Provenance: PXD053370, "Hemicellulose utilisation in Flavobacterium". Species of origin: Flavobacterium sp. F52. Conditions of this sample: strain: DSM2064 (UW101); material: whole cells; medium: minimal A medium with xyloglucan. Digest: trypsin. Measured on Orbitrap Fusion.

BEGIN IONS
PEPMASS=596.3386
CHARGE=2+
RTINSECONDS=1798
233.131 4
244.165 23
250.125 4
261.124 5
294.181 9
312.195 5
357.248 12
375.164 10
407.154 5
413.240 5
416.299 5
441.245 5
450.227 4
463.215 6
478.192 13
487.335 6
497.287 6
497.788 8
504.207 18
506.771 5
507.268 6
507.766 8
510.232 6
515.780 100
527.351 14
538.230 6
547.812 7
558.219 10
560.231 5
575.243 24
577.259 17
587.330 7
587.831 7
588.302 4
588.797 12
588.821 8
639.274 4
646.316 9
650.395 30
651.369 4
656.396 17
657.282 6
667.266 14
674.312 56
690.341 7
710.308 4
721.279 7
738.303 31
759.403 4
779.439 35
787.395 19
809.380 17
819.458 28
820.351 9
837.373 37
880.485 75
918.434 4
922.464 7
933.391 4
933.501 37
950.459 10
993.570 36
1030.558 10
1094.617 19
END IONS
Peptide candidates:
#1 PTITEYALKR	99%
Matched intensity: 27%
Cleavages seen: 7 of 9
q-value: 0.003
Precursor neutral mass: 1190.663 Da
Specificity: one end was not made by the enzyme
Order not fixed by the main ion series: L8-R10
Annotation: 880.485 -> y7, 993.570 -> y8, 779.439 -> y6, 650.395 -> y5, 1094.617 -> y9, 294.181 -> b3-H2O, 547.812 -> y9 2+, 587.831 -> parent-NH3 2+, 587.330 -> parent-H2O 2+, 487.335 -> y4, 497.287 -> y8 2+, 416.299 -> y3, 413.240 -> b4, 312.195 -> b3